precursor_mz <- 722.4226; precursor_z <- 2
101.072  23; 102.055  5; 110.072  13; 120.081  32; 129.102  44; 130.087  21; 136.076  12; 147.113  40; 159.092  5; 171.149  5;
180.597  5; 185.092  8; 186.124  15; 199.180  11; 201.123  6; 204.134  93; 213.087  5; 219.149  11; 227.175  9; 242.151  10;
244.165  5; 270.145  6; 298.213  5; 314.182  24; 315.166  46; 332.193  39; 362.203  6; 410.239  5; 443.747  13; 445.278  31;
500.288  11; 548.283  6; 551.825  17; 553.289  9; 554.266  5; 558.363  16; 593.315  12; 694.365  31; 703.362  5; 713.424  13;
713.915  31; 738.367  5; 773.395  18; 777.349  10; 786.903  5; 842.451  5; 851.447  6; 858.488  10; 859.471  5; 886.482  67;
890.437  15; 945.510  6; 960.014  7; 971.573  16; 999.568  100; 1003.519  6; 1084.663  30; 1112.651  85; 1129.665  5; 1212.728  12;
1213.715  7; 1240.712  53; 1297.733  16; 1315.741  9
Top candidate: ILDRCATILLQGK (near certain, 99%)
Modifications: none; Formula: C63H114N18O18S; Monoisotopic mass: 1442.8279 Da; Mass error: +1.9 ppm; Intensity explained: 75%; Protein's organism: Mus musculus; Stretches of unproven order: R4-T7
Fragment assignments: 101.07: Q immonium; 129.10: y_1-H2O; 130.09: y_1-NH3; 147.11: y_1; 186.12: y_2-H2O; 199.18: a_2; 204.13: y_2; 227.18: b_2; 242.15: int(LQ); 314.18: y_3-H2O; 315.17: y_3-NH3; 332.19: y_3; 443.75: b_8++; 445.28: y_4; 500.29: b_9++; 551.83: y_10++; 558.36: y_5; 713.42: prec-H2O++; 713.92: prec-NH3++; 773.40: b_7; 858.49: a_8; 886.48: b_8; 971.57: a_9; 999.57: b_9; 1084.66: a_10; 1112.65: b_10; 1240.71: b_11; 1297.73: b_12
Apparently also in the isolation window: DPNNLLNDWSQK (2+), giving 213.09: b_2; 362.20: y_3; 548.28: y_4; 777.35: y_6; 890.44: y_7; 1003.52: y_8

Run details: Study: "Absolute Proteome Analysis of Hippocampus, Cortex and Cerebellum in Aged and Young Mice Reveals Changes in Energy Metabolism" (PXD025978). The biological source of the sample is Mus musculus. Proteolytic enzyme: trypsin. These are HCD spectra acquired on Q Exactive HF.